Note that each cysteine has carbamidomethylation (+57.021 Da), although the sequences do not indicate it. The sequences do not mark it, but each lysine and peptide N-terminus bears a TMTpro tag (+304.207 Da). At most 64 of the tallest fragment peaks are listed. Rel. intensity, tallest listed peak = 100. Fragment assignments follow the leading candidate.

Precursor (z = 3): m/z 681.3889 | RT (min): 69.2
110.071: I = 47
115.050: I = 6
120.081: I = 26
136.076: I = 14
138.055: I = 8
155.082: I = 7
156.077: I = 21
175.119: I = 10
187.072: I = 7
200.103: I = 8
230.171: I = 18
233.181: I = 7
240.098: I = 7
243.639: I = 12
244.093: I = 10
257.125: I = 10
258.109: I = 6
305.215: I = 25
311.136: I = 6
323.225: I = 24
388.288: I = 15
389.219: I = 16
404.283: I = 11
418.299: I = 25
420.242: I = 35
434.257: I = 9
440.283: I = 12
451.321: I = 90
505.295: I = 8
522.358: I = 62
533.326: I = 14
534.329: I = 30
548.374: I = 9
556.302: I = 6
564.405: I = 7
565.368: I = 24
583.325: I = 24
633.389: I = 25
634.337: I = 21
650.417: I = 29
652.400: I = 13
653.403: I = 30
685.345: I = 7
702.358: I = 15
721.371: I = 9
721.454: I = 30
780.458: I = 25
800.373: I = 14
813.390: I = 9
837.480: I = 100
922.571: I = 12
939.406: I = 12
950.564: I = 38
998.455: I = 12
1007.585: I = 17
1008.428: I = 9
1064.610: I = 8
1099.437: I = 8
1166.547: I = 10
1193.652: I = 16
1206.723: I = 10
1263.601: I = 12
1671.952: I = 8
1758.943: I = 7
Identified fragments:
* 115.050 = internal GG
* 120.081 = imm. F
* 187.072 = internal GE
* 200.103 = internal QA
* 240.098 = internal EQ-H2O
* 244.093 = internal GGE
* 258.109 = internal EQ
* 305.215 = whole tag
* 418.299 = b1
* 451.321 = y1
* 522.358 = y2
* 565.368 = b2
* 633.389 = y3-NH3
* 650.417 = y3
* 652.400 = b3
* 721.454 = y4
* 780.458 = b4
* 837.480 = b5
* 922.571 = a6
* 950.564 = b6
* 1007.585 = b7
* 1064.610 = b8
* 1193.652 = b9
Candidate sequences:
* LFSQGIGGEQAQAK: 99%
PTMs: only the fixed ones
Monoisotopic mass: 2041.1453 Da
Mass error: -0.2 ppm
Explained intensity: 52%
Bond coverage: 13 of 13
Species: Rattus norvegicus
Measured neutral mass: 2041.145 Da

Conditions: Species: Rattus norvegicus. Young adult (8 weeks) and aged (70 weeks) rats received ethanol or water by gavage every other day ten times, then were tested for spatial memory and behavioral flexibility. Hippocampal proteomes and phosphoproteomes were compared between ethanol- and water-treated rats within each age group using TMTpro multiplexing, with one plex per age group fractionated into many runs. Protein cleavage by trypsin. The instrument used was Q Exactive HF.